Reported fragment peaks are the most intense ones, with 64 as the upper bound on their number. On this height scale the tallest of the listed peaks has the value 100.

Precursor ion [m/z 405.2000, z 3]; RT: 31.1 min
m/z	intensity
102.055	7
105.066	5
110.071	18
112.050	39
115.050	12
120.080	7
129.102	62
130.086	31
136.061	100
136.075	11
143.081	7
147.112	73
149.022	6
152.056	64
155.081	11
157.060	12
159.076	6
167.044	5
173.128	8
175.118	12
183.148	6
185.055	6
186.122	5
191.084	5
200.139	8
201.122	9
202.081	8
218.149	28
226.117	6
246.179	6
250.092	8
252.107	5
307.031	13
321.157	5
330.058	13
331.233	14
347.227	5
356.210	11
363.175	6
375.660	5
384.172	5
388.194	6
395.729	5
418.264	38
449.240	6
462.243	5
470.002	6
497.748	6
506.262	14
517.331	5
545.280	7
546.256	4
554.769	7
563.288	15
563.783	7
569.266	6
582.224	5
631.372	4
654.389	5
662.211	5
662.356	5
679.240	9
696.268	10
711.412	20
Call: SNNHENVSLAK with an M+1 precursor (probable, 90%)
Mods: none; Molecular formula: C49H81N17O19; Order not shown by the fragments: H4-E5
Fragment annotation: E immonium (102.055), H immonium (110.071), y1-H2O (129.102), y1-NH3 (130.086), y1 (147.112), b2-NH3 (185.055), y2-H2O (200.139), y2-NH3 (201.122), b2 (202.081), y2 (218.149), y3 (331.233), y4 (418.264), y8^2 (449.240), y9-NH3^2 (497.748), y9^2 (506.262), y5 (517.331), y10-NH3^2 (554.769), y10^2 (563.288), b5 (582.224), y6 (631.372), b6-NH3 (679.240), b6 (696.268)

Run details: organism=Homo sapiens. Conditions of this sample: strain: K562; material: nuclei; treatment: UV crosslinking; dose: 0.4 J/cm2 UVC; extract: serial poly(A) RNA interactome capture; method: nanoLC-MS/MS Q Exactive Plus, data-dependent; fraction: unfractionated. Digestion was done with trypsin. Fragmentation: HCD.